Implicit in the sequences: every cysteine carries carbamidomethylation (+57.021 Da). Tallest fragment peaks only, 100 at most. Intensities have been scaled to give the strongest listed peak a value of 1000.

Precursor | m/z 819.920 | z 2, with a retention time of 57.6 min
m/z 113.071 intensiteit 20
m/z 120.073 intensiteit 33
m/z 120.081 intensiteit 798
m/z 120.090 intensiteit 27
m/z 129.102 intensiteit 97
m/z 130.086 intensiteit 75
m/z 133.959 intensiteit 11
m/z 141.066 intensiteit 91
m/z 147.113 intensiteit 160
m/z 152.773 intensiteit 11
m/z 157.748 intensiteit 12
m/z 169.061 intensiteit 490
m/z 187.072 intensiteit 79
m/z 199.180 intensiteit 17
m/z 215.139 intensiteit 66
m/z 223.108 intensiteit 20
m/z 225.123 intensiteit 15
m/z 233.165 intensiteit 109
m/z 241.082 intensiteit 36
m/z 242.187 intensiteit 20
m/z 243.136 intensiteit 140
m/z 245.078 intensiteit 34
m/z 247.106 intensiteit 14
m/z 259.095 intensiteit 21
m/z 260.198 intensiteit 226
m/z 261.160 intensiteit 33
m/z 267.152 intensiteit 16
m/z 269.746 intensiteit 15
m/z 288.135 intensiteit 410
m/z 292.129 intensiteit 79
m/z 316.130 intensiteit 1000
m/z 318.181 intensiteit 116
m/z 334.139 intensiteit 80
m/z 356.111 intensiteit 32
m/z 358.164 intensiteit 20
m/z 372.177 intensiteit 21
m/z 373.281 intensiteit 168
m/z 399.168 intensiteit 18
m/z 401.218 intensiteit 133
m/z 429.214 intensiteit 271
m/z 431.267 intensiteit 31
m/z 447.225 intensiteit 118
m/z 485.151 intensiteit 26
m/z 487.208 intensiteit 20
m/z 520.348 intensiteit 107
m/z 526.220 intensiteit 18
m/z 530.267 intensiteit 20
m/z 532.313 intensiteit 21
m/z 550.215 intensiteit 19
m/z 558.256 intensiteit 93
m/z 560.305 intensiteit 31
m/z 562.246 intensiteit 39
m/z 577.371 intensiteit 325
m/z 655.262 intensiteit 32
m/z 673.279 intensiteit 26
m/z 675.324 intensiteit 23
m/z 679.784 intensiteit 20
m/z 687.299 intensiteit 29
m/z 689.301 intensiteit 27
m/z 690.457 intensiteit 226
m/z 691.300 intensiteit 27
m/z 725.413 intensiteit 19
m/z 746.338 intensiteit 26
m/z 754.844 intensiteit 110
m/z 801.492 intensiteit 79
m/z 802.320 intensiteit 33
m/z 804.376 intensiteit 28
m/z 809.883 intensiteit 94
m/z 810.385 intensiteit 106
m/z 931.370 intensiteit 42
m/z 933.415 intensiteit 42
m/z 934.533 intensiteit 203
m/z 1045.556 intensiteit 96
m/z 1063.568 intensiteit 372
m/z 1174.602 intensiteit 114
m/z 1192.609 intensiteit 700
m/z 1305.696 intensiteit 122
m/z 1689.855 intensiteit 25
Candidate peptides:
1. (ac)-SGFIEEDELGFILK, confident, 99%
Elemental formula: C76H115N15O25
Matched intensity: 80%
Source protein: Parvalbumin alpha (PVALB, P20472)
Organism: Homo sapiens
Neutral mass: 1637.825 Da
Stretches of unproven order: S1-G2, D7-E8
Identified fragments: y1 at 147.11; y2 at 260.20; y3 at 373.28; y4 at 520.35; y5 at 577.37; y6 at 690.46; y8 at 934.53; y9 at 1063.57; y10 at 1192.61; y11 at 1305.70; b2 at 187.07; b3 at 334.14; b4 at 447.23; y1-18 at 129.10; y1-17 at 130.09; y2-18 at 242.19; y7-18 at 801.49; y9-18 at 1045.56; y10-18 at 1174.60; b2-18 at 169.06; b3-18 at 316.13; b4-18 at 429.21; b5-18 at 558.26; b6-18 at 687.30; b7-18 at 802.32; b8-18 at 931.37; internal-IE-28 at 215.14; internal-IE-18 at 225.12; internal-FI-28 at 233.17; internal-EE-18 at 241.08; internal-IE at 243.14; internal-ED at 245.08; internal-EE at 259.10; internal-FI at 261.16; internal-GFI at 318.18; internal-DEL at 358.16; internal-IEE at 372.18; internal-LGFI at 431.27; internal-IEED at 487.21; imm F at 120.08

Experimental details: The analysed material came from Homo sapiens. The proteins underwent trypsin digestion. Precursors were fragmented using HCD.